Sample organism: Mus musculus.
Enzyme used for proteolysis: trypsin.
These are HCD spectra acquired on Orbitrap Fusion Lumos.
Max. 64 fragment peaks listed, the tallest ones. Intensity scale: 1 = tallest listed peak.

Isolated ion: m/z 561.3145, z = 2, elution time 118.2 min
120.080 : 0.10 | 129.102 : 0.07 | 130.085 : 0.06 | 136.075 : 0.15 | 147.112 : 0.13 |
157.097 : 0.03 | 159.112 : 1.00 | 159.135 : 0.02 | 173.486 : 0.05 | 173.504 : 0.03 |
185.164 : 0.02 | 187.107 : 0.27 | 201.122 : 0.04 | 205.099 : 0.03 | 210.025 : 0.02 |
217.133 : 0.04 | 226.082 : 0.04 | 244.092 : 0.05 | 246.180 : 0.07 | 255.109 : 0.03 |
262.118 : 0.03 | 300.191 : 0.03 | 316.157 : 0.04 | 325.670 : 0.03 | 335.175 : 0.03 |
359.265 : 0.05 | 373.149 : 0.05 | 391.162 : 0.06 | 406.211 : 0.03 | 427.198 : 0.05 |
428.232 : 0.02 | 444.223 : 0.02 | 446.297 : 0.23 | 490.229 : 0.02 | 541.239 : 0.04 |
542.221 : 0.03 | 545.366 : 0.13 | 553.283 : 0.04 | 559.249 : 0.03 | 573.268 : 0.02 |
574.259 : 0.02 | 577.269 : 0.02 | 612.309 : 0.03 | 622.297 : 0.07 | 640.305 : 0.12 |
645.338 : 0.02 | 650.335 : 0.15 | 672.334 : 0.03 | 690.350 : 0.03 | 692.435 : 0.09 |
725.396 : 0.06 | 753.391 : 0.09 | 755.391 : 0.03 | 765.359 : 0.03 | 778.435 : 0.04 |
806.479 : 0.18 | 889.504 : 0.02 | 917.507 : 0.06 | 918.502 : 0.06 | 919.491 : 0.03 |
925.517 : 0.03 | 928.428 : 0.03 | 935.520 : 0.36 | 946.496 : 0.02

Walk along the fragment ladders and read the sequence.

The precursor m/z of 561.3145 at charge 2+ translates to a neutral mass of 1120.614 Da.

Stepping through the y ions from the C-terminus, beginning from water plus a proton (19.018):
y1 147.112: +128.094 = K
y2 246.180: +99.068 = V
y3 359.265: +113.085 = L/I
y4 446.297: +87.032 = S
y5 545.366: +99.069 = V
y6 692.435: +147.069 = F
y7 806.479: +114.044 = N
y8 935.520: +129.041 = E
Taking the last y ion from MH+ leaves 186.10 = a gap that fits S + V (order open)

Result: <gap 186.10>ENFVSLVK, incomplete where a mass is shown. L = Leu or Ile.

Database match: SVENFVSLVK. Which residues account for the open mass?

186.10 Da is SV, whose residues add up to 186.100.
Its calculated mass is 1120.613 Da, and the precursor gives 1120.614.

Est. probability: 99%
Interpreted peaks: y1 +K = 147.112, y2 +V = 246.180, y3 +L = 359.265, y4 +S = 446.297, y5 +V = 545.366, y6 +F = 692.435, y7 +N = 806.479, y8 +E = 935.520, b2 +SV = 187.107, y1-H2O = 129.102, y1-NH3 = 130.085, y8-H2O = 917.507, y8-NH3 = 918.502, b5-H2O = 559.249, a2 = 159.112, internal SL = 201.122, internal EN-H2O = 226.082, internal EN = 244.092, internal NF = 262.118, internal VSL = 300.191, internal ENF-H2O = 373.149, internal ENF = 391.162, internal VENF = 490.229, immonium F = 120.080